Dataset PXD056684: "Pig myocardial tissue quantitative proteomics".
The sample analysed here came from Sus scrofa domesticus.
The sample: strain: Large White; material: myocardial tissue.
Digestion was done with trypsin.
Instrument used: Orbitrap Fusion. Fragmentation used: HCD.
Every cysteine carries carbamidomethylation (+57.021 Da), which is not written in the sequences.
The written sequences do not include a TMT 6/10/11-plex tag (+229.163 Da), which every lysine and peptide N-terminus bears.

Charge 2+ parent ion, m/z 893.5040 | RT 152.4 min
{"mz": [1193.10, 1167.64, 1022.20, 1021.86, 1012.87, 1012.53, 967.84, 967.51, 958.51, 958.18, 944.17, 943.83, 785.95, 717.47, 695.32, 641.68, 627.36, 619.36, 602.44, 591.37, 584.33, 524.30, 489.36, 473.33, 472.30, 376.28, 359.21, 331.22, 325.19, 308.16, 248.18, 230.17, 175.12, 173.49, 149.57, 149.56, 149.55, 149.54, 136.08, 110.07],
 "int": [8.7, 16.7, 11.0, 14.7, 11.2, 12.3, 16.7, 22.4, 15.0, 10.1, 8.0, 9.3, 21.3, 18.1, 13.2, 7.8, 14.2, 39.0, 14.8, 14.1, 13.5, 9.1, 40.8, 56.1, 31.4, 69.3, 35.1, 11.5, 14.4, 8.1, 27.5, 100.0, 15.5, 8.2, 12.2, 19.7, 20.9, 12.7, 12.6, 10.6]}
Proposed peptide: ELFPPEELEPK (prob. 99%)
PTMs: only the fixed ones
Theoretical neutral mass: 1784.9966 Da
Precursor mass error: -1.8 ppm
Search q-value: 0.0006
Observed mass: 1784.993 Da
Stretches of unproven order: P4-E9
Interpreted peaks: [(230.17, "intact tag"), (331.22, "a1"), (359.21, "b1"), (376.28, "y1"), (472.30, "b2"), (473.33, "y2"), (584.33, "y8^2+"), (591.37, "a3"), (619.36, "b3"), (695.32, "int PPEELE"), (1167.64, "y8")]